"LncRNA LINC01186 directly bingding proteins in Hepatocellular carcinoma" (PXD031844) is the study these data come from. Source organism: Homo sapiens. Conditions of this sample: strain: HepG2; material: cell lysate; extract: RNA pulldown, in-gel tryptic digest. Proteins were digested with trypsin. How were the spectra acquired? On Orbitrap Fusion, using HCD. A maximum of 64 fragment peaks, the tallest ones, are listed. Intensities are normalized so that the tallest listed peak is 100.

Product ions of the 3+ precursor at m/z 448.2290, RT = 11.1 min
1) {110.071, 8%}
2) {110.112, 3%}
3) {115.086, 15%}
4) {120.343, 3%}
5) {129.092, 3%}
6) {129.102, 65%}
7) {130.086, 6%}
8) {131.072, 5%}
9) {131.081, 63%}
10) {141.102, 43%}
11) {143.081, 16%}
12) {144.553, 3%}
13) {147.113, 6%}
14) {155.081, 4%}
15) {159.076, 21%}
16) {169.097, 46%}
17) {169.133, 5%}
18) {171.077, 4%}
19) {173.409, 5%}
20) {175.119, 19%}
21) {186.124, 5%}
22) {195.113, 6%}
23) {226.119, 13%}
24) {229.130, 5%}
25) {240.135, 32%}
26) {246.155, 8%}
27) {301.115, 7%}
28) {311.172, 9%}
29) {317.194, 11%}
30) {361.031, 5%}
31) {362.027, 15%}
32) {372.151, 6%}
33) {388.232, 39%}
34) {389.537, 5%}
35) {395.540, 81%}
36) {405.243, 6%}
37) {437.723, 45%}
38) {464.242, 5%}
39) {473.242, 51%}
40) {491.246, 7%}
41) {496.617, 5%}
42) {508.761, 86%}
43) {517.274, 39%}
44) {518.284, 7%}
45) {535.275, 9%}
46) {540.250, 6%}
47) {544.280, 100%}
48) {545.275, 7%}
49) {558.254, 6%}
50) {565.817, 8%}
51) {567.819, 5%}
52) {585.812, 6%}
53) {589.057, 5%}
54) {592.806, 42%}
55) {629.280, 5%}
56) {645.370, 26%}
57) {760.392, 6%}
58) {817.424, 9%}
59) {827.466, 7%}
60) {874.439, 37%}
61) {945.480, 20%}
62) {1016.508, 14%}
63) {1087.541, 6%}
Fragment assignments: y1 = 175.119, y2 = 246.155, y3 = 317.194, y4 = 388.232, y5 = 517.274, y6 = 645.370, y7 = 760.392, y8 = 817.424, y9 = 874.439, y9^2+ = 437.723, y10 = 945.480, y10^2+ = 473.242, y11 = 1016.508, y11^2+ = 508.761, y12 = 1087.541, y12^2+ = 544.280, y13^2+ = 592.806, y13^3+ = 395.540, b2 = 159.076, y2-NH3 = 229.130, y10-H2O^2+ = 464.242, y12-H2O^2+ = 535.275, a2 = 131.081, int. AA-CO = 115.086, int. AP-CO = 141.102, int. AA = 143.081, int. AP = 169.097, int. APA = 240.135, int. AGGD = 301.115, int. APAA = 311.172
Potential peptides:
#1 SAPAAAGGDKEAAAR - 0.99
Formula: C54H91N19O21
Precursor error: +1.1 ppm
Explained intensity: 78%
Bonds covered: 13 of 14
Source protein: Neurabin-2 (PPP1R9B, Q96SB3)
Taxon: Homo sapiens
Residues the ladder does not order: S1-A2